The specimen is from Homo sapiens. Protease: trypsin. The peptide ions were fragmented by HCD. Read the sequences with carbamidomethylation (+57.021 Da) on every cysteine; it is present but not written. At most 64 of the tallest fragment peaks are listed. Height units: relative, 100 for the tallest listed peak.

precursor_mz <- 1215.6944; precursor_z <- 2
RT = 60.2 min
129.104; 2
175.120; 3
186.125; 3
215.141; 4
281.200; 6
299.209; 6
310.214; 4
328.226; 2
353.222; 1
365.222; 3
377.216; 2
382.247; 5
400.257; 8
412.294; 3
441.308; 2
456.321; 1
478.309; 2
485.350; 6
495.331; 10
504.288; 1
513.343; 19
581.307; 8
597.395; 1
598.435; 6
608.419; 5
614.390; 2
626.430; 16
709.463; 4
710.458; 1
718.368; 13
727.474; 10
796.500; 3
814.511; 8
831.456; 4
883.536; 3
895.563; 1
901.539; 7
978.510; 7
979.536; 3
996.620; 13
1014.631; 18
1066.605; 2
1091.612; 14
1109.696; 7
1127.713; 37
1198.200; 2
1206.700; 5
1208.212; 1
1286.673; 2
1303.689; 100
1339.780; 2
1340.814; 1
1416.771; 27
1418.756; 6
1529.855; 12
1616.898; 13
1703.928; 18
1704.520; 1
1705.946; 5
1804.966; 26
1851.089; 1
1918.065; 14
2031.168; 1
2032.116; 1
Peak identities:
175.120: y1 +R
377.216: y3 +TT
581.307: y5 +GF
718.368: y6 +H
831.456: y7 +I
978.510: y8 +F
1091.612: y9 +I
1303.689: y11 +PD
1416.771: y12 +I
1529.855: y13 +L
1616.898: y14 +S
1703.928: y15 +S
1804.966: y16 +T
1918.065: y17 +I
2031.168: y18 +I
1066.605: y19²⁺ +T
186.125: b2 +GK
299.209: b3 +L
400.257: b4 +T
513.343: b5 +I
626.430: b6 +I
727.474: b7 +T
814.511: b8 +S
901.539: b9 +S
1014.631: b10 +L
1127.713: b11 +I
1339.780: b13 +PD
1286.673: y11-NH3
281.200: b3-H2O
382.247: b4-H2O
495.331: b5-H2O
608.419: b6-H2O
709.463: b7-H2O
710.458: b7-NH3
796.500: b8-H2O
883.536: b9-H2O
996.620: b10-H2O
1109.696: b11-H2O
485.350: a5
598.435: a6
1206.700: precursor-H2O²⁺
215.141: internal LT
310.214: internal LTI-H2O
328.226: internal LTI
441.308: internal LTII
456.321: internal KLTI
Putative peptide: GKLTIITSSLIPDIFIHGFTTR, near certain
PTMs: none
Elemental formula: C113H184N28O31
Calculated monoisotopic mass: 2429.3682 Da
Intensity explained: 93%
Order not shown by the fragments: G1-K2, P12-D13, G18-F19